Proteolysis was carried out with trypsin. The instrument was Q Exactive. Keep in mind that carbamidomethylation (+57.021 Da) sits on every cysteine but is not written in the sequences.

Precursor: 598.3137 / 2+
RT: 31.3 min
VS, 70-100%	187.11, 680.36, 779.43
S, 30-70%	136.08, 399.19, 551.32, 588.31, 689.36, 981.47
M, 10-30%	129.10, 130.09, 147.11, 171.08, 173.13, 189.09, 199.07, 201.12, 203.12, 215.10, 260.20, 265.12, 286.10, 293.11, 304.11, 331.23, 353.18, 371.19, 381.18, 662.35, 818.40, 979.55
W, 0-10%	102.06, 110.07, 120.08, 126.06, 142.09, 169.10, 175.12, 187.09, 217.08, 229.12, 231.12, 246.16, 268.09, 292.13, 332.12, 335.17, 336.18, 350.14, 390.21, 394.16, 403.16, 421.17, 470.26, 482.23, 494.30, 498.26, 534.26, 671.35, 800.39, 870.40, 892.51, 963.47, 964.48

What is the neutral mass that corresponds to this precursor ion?
1194.613 Da, found by subtracting 1.00728 from the m/z and multiplying the difference by 2.

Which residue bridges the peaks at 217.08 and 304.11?
Here the gap is 87.03, a match for serine (S) with its residue mass of 87.03.

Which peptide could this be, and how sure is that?
  ESSLVEGYALK (confidence 99%)

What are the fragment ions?
* 147.11 = y1
* 260.20 = y2
* 331.23 = y3
* 494.30 = y4
* 551.32 = y5
* 680.36 = y6
* 779.43 = y7
* 390.21 = y7++
* 892.51 = y8
* 979.55 = y9
* 217.08 = b2
* 304.11 = b3
* 129.10 = y1-H2O
* 130.09 = y1-NH3
* 662.35 = y6-H2O
* 199.07 = b2-H2O
* 286.10 = b3-H2O
* 399.19 = b4-H2O
* 498.26 = b5-H2O
* 102.06 = a1
* 189.09 = a2
* 173.13 = internal SL-CO
* 201.12 = internal SL
* 229.12 = internal VE
* 292.13 = internal GYA
* 332.12 = internal EGY-H2O
* 350.14 = internal EGY
* 421.17 = internal EGYA
* 136.08 = Imm-Y

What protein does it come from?
T-complex protein 1 subunit alpha (BN1205_025520, B9PHJ9), residues 205 to 215.

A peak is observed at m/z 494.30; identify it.
m/z 494.30 is assigned as y4, that is, the last 4 residues (YALK), charge 1+.

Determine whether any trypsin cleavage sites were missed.
Missed sites: 0.

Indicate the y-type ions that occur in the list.
y1, y2, y3, y4, y5, y6, y7, y8 and y9.